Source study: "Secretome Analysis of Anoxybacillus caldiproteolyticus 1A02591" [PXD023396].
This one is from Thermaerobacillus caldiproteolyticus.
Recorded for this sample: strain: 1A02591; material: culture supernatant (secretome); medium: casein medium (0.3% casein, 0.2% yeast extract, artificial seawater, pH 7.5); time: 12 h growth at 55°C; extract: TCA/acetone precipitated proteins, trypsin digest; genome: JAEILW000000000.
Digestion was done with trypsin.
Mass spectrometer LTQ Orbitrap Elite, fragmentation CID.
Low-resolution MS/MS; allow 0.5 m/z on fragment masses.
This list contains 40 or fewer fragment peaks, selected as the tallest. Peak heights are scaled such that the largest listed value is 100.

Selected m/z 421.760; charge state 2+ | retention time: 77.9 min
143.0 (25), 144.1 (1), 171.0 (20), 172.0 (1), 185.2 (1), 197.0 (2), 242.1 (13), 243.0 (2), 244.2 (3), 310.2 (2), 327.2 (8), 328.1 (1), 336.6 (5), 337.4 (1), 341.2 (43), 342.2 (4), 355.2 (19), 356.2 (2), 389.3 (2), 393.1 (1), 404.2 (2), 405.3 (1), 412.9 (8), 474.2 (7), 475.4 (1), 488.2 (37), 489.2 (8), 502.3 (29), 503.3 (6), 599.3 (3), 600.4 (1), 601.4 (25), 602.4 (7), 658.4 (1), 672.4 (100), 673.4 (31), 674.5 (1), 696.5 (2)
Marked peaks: 244.2 [y2] | 341.2 [y3] | 488.2 [y4] | 601.4 [y5] | 672.4 [y6] | 336.6 [y6++] | 171.0 [b2] | 242.1 [b3] | 355.2 [b4] | 502.3 [b5] | 599.3 [b6] | 143.0 [a2] | 327.2 [a4] | 474.2 [a5] | 412.9 [prec-H2O++] | 356.2 [b4 13C] | 489.2 [y4 13C] | 503.3 [b5 13C] | 602.4 [y5 13C] | 673.4 [y6 13C]
Candidate: GIALFPPK (confidence 0.99)
Molecular formula: C42H67N9O9
Intensity explained: 93%
Bonds covered: 5 of 7
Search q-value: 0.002
Protein's organism: Thermaerobacillus caldiproteolyticus
Neutral mass: 841.505 Da
Termini: one end was not made by the enzyme
Order not fixed by the main ion series: G1-I2, P7-K8